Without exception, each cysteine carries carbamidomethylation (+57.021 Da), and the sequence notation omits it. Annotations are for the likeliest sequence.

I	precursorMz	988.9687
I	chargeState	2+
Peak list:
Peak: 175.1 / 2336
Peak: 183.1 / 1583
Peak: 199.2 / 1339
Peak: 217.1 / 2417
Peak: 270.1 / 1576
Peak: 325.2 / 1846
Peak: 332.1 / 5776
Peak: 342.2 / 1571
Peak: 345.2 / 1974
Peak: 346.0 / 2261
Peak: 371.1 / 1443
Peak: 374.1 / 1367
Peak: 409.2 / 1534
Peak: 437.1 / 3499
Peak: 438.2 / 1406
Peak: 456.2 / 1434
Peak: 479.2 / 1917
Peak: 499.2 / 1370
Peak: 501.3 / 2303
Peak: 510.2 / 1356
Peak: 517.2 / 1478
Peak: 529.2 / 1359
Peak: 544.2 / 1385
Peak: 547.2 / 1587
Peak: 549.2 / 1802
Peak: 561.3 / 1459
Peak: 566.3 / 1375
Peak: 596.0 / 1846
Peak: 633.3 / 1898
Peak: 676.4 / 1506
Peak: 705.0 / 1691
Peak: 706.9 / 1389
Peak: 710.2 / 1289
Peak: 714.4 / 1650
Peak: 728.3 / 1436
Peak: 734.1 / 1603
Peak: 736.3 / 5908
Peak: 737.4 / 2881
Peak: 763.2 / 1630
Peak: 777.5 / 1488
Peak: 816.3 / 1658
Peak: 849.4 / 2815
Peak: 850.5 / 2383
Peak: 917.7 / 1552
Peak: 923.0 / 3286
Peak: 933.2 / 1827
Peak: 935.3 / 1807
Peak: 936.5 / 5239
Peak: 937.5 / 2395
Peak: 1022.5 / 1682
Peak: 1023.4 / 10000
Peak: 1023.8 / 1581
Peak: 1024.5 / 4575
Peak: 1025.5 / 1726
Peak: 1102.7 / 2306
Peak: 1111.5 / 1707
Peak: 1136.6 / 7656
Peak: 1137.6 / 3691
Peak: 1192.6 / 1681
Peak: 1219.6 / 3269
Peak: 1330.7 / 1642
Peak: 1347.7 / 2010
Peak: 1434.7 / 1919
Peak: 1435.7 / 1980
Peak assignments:
* 175.1 = y1 +R
* 437.1 = y3 +YV
* 736.3 = y6 +GEL
* 849.4 = y7 +L
* 936.5 = y8 +S
* 1023.4 = y9 +S
* 1136.6 = y10 +L
* 217.1 = b2 +SE
* 332.1 = b3 +D
* 479.2 = b4 +F
* 566.3 = b5 +S
* 1111.5 = b10-NH3
* 438.2 = y3 isotope
* 737.4 = y6 isotope
* 937.5 = y8 isotope
* 1137.6 = y10 isotope
Potential peptides:
1) SEDFSQM(ox)LSSLGELYVR (confidence 99%)
Mods: oxidation on M7; Formula: C85H133N21O31S; Calculated monoisotopic mass: 1975.9197 Da; Mass error: +1.6 ppm; Share of listed intensity explained: 41%; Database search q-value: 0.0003; From protein: Beta-ketoacyl synthase (Tery_3821, Q10Y09); Neutral mass: 1975.923 Da; Stretches of unproven order: S1-E2, Q6-M7, G12-L14, Y15-V16

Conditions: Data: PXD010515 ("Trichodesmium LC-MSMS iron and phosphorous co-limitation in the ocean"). Biological source: Trichodesmium erythraeum IMS101. The peptides result from digestion with trypsin. The instrument was Orbitrap Fusion. The fragment scans are low resolution (about ±0.5 m/z).